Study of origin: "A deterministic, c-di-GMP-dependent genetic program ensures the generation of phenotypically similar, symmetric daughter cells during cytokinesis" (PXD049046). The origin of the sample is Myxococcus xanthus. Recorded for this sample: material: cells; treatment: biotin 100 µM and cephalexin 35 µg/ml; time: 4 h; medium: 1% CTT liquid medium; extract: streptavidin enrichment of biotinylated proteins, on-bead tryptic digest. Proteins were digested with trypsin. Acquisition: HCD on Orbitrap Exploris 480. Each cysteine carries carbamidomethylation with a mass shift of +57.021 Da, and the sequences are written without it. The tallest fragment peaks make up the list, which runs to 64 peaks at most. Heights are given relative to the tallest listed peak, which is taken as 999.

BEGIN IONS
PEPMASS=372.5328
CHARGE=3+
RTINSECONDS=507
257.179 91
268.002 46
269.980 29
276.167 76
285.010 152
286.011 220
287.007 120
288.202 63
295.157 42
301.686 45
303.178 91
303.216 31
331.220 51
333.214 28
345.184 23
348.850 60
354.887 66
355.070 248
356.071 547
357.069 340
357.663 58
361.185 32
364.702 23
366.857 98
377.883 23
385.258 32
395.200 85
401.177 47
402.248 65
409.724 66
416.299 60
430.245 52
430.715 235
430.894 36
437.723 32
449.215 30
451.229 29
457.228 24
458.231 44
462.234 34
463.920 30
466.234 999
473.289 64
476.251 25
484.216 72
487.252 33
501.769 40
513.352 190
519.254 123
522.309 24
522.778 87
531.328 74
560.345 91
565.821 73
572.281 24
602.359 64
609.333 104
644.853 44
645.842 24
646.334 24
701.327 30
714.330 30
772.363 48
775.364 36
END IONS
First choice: ALAAAEEERR
Assignment confidence: 0.99
Monoisotopic mass: 1114.5731 Da; Error: +3.1 ppm; Bond coverage: 6 of 9; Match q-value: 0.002; From protein: Endonuclease MutS2 (mutS2, A0AAE6G1J7); Position in protein: 525-534; Protein's organism: Myxococcus xanthus; Neutral mass: 1114.577 Da; Order taken from the database: A5-E6
Explained peaks: 295.157 is y4++ | 331.220 is y2 | 366.857 is prec-NH3+++ | 395.200 is y6++ | 430.715 is y7++ | 457.228 is y8-H2O++ | 462.234 is b9-H2O++ | 466.234 is y8++ | 522.778 is y9++ | 572.281 is y4-NH3 | 701.327 is y5-NH3 | 772.363 is y6-NH3